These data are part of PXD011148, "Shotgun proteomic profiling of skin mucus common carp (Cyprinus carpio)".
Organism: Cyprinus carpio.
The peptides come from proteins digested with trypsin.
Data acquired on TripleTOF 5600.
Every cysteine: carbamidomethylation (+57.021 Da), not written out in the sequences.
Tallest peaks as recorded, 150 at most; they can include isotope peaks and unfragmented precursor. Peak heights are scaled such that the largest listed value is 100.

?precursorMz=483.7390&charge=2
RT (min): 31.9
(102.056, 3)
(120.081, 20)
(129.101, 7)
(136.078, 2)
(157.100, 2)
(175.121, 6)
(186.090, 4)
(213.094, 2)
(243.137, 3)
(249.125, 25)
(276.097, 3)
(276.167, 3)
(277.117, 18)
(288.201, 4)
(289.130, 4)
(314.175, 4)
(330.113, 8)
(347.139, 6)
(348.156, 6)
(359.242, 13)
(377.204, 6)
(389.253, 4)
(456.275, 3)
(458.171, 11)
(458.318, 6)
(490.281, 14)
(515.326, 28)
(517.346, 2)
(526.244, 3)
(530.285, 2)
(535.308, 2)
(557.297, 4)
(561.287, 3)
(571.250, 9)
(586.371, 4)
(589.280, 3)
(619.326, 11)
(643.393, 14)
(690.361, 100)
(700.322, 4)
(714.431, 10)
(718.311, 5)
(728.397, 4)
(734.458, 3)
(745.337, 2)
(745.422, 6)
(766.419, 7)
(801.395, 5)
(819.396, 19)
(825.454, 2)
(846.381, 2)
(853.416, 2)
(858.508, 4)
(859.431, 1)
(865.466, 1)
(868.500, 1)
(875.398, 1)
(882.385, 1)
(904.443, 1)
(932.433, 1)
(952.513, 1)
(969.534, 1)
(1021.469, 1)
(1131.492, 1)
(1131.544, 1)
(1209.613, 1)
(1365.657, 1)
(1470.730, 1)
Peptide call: FEAELAMR [almost certain]
Mods: none
Formula: C42H67N11O13S
Theoretical neutral mass: 965.4641 Da
Mass error: -0.6 ppm
Matched intensity: 51%
Bonds covered: 6 of 7
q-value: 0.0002
Measured neutral mass: 965.463 Da
Peak identities:
ion	m/z
E immonium	102.056
F immonium	120.081
y1	175.121
a2	249.125
b2	277.117
y2-NH3	289.130
b3	348.156
y3	377.204
y4	490.281
y5	619.326
y6	690.361
y7-H2O	801.395
y7	819.396